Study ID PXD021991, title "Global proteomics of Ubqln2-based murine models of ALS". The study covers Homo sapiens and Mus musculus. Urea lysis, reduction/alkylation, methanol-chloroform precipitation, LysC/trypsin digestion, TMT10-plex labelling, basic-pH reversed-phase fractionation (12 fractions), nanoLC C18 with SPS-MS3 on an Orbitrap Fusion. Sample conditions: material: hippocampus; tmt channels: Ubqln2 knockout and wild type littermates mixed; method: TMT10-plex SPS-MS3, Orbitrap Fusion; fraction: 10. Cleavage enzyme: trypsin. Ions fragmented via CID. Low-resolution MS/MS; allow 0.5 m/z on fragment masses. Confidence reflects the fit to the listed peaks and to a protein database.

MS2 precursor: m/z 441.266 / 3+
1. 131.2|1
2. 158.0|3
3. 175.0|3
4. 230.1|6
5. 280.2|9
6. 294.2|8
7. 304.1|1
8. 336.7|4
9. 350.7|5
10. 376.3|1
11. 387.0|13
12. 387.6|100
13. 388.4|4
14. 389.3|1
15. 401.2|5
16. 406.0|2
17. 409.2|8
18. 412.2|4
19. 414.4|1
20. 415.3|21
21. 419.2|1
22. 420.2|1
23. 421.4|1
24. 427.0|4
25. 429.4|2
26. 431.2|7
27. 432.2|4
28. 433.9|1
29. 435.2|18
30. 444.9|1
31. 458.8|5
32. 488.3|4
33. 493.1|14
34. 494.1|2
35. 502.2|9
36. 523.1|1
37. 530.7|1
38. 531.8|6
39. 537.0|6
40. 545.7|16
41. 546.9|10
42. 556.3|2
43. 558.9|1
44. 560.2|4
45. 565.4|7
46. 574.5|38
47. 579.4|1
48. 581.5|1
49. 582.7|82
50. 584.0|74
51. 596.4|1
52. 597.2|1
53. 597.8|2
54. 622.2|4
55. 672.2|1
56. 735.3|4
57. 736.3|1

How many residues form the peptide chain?
8 amino acid residues.

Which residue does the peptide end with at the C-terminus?
Arginine, symbol R.

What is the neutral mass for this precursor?
Result 1320.776 Da; calc: (m/z − 1.00728) × 3.

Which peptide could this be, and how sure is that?
[TMT6plex]-K[TMT6plex]LESSSGR 0.99

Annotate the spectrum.
mz,ion
175.0,y1 +R
493.1,y5
622.2,y6 +E
735.3,y7 +L
350.7,b2^2 +[TMT6plex]-K[TMT6plex]L
415.3,b3^2 +E
458.8,b4^2 +S
502.2,b5^2 +S
545.7,b6^2 +S
574.5,b7^2 +G
435.2,p-18^3
494.1,y5 M+1
736.3,y7 M+1

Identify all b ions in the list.
b2, b3, b4, b5, b6 and b7.

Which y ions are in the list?
y1, y5, y6 and y7.

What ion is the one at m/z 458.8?
m/z 458.8 is assigned as b4^2, that is, the first 4 residues (KLES), charge 2+.